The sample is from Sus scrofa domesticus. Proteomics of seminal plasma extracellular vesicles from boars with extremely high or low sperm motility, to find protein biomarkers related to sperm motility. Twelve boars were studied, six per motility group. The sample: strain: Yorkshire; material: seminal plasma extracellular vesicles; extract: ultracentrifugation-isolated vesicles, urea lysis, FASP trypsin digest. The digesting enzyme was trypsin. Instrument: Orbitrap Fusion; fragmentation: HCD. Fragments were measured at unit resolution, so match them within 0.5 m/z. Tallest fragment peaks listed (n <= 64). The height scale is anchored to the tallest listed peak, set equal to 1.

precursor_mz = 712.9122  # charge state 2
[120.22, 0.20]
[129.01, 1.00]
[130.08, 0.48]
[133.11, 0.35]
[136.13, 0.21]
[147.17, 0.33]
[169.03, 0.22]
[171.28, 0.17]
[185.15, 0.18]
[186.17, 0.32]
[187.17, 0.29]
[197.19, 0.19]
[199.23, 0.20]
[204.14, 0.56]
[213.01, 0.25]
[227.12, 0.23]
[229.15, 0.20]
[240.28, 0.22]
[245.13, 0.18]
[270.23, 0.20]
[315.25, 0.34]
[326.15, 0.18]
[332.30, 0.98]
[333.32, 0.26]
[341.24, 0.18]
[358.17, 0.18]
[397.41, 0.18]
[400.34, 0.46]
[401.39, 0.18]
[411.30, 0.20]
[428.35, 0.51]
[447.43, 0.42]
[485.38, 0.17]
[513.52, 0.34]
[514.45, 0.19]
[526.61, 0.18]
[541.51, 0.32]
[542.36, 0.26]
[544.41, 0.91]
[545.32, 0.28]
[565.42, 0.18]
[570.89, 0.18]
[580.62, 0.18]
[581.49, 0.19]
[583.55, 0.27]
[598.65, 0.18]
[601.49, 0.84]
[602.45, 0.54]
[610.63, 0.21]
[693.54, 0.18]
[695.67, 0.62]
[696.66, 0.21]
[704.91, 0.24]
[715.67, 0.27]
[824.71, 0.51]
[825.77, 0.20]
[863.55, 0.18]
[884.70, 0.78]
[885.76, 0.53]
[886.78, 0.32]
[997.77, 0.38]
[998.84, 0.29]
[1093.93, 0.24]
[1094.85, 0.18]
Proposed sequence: KGEILGLLGPN[Deamidated]GAGK
ID confidence: 0.95
Lower-ranked matches: nothing close
Mods: deamidation on N11
Formula: C63H109N17O20
Bonds covered: 12 of 14
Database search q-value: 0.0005
Neutral mass: 1423.810 Da
Residues the ladder does not order: K1-G2, G12-A13
Interpreted peaks:
* 332.30 = y4
* 544.41 = y6
* 601.49 = y7
* 884.70 = y10
* 204.14 = y2
* 885.76 = y10+i
* 824.71 = b8
* 428.35 = b4
* 400.34 = a4
* 447.43 = y5
* 997.77 = y11
* 315.25 = b3
* 147.17 = y1
* 186.17 = b2
* 541.51 = b5
* 998.84 = y11+i
* 545.32 = y6+i
* 411.30 = b4-NH3
* 825.77 = b8+i
* 581.49 = b6-NH3
* 358.17 = y8²⁺
* 598.65 = b6
* 863.55 = b9-H2O
* 580.62 = b6-H2O
* 693.54 = b7-H2O